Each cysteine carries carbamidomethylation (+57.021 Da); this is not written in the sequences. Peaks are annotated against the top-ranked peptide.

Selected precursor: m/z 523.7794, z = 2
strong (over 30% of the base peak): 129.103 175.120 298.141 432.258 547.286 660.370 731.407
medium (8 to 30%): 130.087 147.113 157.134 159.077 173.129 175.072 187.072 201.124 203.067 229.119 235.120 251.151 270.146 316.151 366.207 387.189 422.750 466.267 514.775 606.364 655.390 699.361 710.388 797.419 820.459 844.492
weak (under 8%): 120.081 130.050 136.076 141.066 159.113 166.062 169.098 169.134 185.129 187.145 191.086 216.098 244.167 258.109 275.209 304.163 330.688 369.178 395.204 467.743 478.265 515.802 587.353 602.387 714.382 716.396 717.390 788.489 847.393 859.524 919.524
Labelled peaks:
731.407 → y6
660.370 → y5
547.286 → y4
298.141 → b3-18
432.258 → y3
175.120 → y1
316.151 → b3
366.207 → y6^2
422.750 → y7^2
203.067 → b2
201.124 → int(SL)
844.492 → y7
387.189 → b4
173.129 → int(SL-28)
466.267 → y8^2
175.072 → a2
157.134 → int(LA-28)
229.119 → int(LD)
514.775 → parent-18^2
185.129 → int(LA)
330.688 → y5^2
304.163 → y2
714.382 → y6-17
369.178 → b4-18
Rank 1: DSLALDKER
Estimated probability: 0.99
Modifications: none
Chemical formula: C43H75N13O17
Monoisotopic mass: 1045.5404 Da
Matched intensity: 63%
Cleavages seen: 8 of 8
Species: Homo sapiens

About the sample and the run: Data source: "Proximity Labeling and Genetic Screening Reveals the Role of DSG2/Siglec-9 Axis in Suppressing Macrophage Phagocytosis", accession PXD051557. The sample derives from Homo sapiens. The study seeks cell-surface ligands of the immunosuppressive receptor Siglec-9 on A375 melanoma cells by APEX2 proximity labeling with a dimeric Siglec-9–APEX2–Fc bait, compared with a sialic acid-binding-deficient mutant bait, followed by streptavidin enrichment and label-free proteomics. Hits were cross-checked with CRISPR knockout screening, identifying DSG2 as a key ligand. Sample conditions: strain: A375 melanoma cell line; material: cells; extract: streptavidin enrichment of biotinylated proteins. Peptides were generated by digestion with trypsin. Spectra were acquired by HCD fragmentation; the instrument was Q Exactive.